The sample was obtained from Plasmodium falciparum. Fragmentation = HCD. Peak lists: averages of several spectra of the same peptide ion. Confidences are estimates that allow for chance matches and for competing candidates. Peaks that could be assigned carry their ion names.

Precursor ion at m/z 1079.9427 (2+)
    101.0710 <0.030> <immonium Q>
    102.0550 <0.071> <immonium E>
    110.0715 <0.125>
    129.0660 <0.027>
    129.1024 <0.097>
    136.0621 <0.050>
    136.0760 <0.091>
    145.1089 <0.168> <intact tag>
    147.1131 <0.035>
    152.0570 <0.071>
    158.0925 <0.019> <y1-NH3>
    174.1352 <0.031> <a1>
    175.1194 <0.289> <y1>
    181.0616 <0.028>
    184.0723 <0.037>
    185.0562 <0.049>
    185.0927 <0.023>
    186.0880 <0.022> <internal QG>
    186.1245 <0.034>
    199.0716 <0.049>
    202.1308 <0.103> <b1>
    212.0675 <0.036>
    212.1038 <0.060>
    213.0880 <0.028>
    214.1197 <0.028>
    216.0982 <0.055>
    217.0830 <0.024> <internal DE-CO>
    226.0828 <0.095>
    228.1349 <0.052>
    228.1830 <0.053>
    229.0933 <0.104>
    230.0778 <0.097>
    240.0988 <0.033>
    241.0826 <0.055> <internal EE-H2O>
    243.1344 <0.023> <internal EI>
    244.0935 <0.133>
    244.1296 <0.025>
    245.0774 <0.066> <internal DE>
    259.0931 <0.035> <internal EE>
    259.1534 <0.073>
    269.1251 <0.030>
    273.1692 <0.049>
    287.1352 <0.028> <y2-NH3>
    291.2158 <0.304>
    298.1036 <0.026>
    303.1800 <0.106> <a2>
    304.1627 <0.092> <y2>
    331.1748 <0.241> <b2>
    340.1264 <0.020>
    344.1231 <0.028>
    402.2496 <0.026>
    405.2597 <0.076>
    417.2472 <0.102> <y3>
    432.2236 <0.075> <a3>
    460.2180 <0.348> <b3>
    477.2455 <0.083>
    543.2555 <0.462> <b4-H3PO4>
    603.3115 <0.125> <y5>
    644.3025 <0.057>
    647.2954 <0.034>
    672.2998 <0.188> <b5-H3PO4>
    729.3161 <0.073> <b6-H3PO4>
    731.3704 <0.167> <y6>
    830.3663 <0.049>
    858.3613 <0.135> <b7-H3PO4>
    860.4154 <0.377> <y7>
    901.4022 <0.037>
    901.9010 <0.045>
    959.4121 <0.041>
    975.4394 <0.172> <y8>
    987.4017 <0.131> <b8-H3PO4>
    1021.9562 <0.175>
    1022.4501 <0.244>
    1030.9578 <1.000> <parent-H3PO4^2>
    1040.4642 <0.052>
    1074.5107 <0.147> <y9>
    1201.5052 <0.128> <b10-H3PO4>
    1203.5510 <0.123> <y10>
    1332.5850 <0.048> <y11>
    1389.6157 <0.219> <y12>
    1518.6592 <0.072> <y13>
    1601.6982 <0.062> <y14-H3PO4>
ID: (+144.10)-GEET(+79.97)EGEEVDEQGEIER
Estimated confidence: confident, 99%
Molecular formula: C80[13C]3H132N22[15N]O42P; Explained intensity: 65%